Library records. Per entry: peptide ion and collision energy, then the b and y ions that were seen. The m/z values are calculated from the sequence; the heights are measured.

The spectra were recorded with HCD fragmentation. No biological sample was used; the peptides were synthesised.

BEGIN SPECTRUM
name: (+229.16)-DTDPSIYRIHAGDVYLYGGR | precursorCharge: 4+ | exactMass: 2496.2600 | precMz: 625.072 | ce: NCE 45
175.1190   33 = y1+
232.1404   3 = y2+
289.1619   21 = y3+
345.1971   16 = b1+
446.2448   7 = b2+
452.2252   44 = y4+
561.2718   100 = b3+
565.3093   24 = y5+
589.3062   26 = b8++
645.8482   8 = b9++
714.3777   8 = b10++
718.3640   2 = y19+++
728.3726   20 = y6+
745.3566   11 = b5+
827.4410   10 = y7+
835.9204   21 = b13++
858.4406   8 = b6+
942.4680   2 = y8+
999.4894   3 = y9+
1021.5040   5 = b7+
1070.5265   2 = y10+
END SPECTRUM

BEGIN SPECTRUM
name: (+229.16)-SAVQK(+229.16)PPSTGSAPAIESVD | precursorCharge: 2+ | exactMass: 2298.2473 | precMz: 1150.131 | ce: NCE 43
233.1132   9 = y2+
317.2022   52 = b1+
320.1452   2 = y3+
388.2393   93 = b2+
449.1878   1 = y4+
487.3078   100 = b3+
562.2719   5 = y5+
615.3663   85 = b4+
677.9084   15 = b9++
706.4191   29 = b10++
730.3618   5 = y7+
749.9351   85 = b11++
785.4537   53 = b12++
833.9800   10 = b13++
869.4986   16 = b14++
926.0406   1 = b15++
972.6243   63 = b5+
1069.6770   2 = b6+
1083.6122   2 = b18++
1253.7618   2 = b8+
1327.6376   2 = y14+
1411.8309   2 = b10+
1498.8629   3 = b11+
1569.9000   3 = b12+
END SPECTRUM

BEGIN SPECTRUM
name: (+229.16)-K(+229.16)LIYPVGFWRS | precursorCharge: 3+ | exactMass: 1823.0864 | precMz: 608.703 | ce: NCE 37
106.0499   2 = y1+
262.1510   3 = y2+
294.2177   34 = b1++
350.7597   74 = b2++
407.3018   100 = b3++
424.7243   6 = y7++
448.2303   5 = y3+
488.8334   68 = b4++
537.3598   6 = b5++
586.8940   10 = b6++
587.4281   13 = b1+
615.4047   34 = b7++
652.3202   23 = y5+
688.9390   9 = b8++
700.5121   10 = b2+
751.3886   12 = y6+
781.9786   3 = b9++
813.5963   11 = b3+
848.4413   59 = y7+
976.6595   9 = b4+
1011.5047   27 = y8+
1124.5887   8 = y9+
1237.6729   9 = y10+
END SPECTRUM

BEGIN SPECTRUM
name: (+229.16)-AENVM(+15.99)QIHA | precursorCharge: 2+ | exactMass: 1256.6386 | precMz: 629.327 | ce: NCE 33
227.1139   100 = y2+
301.2073   3 = b1+
340.1979   10 = y3+
430.2499   4 = b2+
468.2565   3 = y4+
544.2928   11 = b3+
584.8027   27 = b8++
643.3613   33 = b4+
790.3967   18 = b5+
918.4553   39 = b6+
1031.5393   33 = b7+
END SPECTRUM

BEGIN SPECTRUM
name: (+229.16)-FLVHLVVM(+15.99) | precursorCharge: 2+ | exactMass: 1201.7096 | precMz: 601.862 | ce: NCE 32
166.0532   19 = y1+
265.1216   25 = y2+
363.7286   100 = b4++
364.1901   3 = y3+
377.2386   2 = b1+
420.2707   83 = b5++
469.8049   45 = b6++
490.3227   8 = b2+
519.3391   15 = b7++
589.3911   37 = b3+
726.4500   33 = b4+
839.5341   26 = b5+
938.6025   19 = b6+
1037.6709   2 = b7+
END SPECTRUM

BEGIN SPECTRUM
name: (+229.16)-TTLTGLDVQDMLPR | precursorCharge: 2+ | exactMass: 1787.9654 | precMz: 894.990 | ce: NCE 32
272.1717   29 = y2+
331.2179   29 = b1+
432.2656   29 = b2+
516.2963   100 = y4+
545.3496   29 = b3+
646.3973   29 = b4+
759.3818   29 = y6+
816.5028   14 = b6+
858.4502   71 = y7+
931.5298   71 = b7+
1030.5981   14 = b8+
1143.5826   29 = y10+
1244.6304   43 = y11+
1273.6837   57 = b10+
1458.7621   29 = y13+
1517.8082   14 = b12+
END SPECTRUM

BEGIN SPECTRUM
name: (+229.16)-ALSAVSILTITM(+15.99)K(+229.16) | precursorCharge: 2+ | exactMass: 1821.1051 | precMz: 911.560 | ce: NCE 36
301.2073   88 = b1+
376.2757   76 = y1+
414.2914   64 = b2+
501.3234   64 = b3+
523.3112   11 = y2+
572.3605   100 = b4+
624.3588   28 = y3+
671.4290   100 = b5+
737.4429   10 = y4+
758.4610   75 = b6+
838.4905   19 = y5+
871.5450   51 = b7+
951.5746   19 = y6+
984.6291   61 = b8+
1064.6587   6 = y7+
1085.6768   41 = b9+
1151.6907   18 = y8+
1198.7609   6 = b10+
1250.7592   6 = y9+
1299.8085   9 = b11+
1321.7963   4 = y10+
1408.8282   5 = y11+
1521.9124   4 = y12+
END SPECTRUM

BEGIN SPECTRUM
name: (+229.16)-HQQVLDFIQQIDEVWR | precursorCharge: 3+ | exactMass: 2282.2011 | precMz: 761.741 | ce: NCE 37
175.1190   17 = y1+
248.1475   4 = b2++
312.1768   69 = b3++
361.1983   10 = y2+
361.7110   48 = b4++
367.2291   15 = b1+
418.2530   10 = b5++
460.2667   12 = y3+
475.7665   100 = b6++
495.2877   18 = b2+
549.3007   11 = b7++
589.3093   26 = y4+
623.3463   22 = b3+
669.8720   1 = b9++
704.3362   25 = y5+
722.4147   17 = b4+
817.4203   23 = y6+
835.4988   7 = b5+
945.4789   23 = y7+
950.5257   41 = b6+
1073.5375   31 = y8+
1097.5941   20 = b7+
1186.6215   8 = y9+
1210.6782   6 = b8+
1333.6899   4 = y10+
1448.7168   4 = y11+
1561.8009   2 = y12+
END SPECTRUM

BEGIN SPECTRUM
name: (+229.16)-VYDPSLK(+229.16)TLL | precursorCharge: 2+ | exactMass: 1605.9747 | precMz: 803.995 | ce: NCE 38
329.2386   42 = b1+
492.3019   14 = b2+
607.3289   100 = b3+
631.3815   16 = b7++
681.9053   14 = b8++
703.4915   11 = y4+
738.4473   10 = b9++
791.4137   4 = b5+
816.5756   4 = y5+
903.6076   2 = y6+
904.4977   4 = b6+
1000.6604   48 = y7+
1115.6874   4 = y8+
1278.7506   7 = y9+
END SPECTRUM

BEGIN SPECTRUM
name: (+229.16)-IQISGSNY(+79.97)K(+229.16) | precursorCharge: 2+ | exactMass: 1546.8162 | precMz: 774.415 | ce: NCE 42
343.2543   85 = b1+
376.2757   41 = y1+
471.3128   100 = b2+
584.3969   20 = b3+
619.3054   7 = y2+
671.4290   11 = b4+
728.4504   6 = b5+
733.3483   6 = y3+
820.3804   5 = y4+
877.4018   6 = y5+
929.5254   5 = b7+
964.4338   8 = y6+
1172.5551   3 = b8+
END SPECTRUM

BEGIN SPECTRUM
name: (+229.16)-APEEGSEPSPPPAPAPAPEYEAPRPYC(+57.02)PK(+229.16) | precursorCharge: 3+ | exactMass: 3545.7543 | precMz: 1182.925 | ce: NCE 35
301.2073   46 = b1+
376.2757   4 = y1+
473.3285   18 = y2+
527.3027   18 = b3+
609.3367   13 = y8++
633.3591   5 = y3+
656.3453   24 = b4+
713.3668   13 = b5+
755.3897   10 = y10++
800.3987   22 = b6+
868.4374   22 = y12++
893.4752   11 = y5+
929.4413   100 = b7+
952.4824   37 = y14++
1026.4941   11 = b8+
1036.5272   32 = y16++
1113.5261   80 = b9+
1120.5723   12 = y18++
1146.6292   8 = y7+
1210.5789   5 = b10+
1217.6250   37 = y20++
1475.7216   9 = b13+
1509.7721   4 = y10+
1510.7367   6 = y26++
1735.8676   8 = y12+
1903.9574   6 = y14+
END SPECTRUM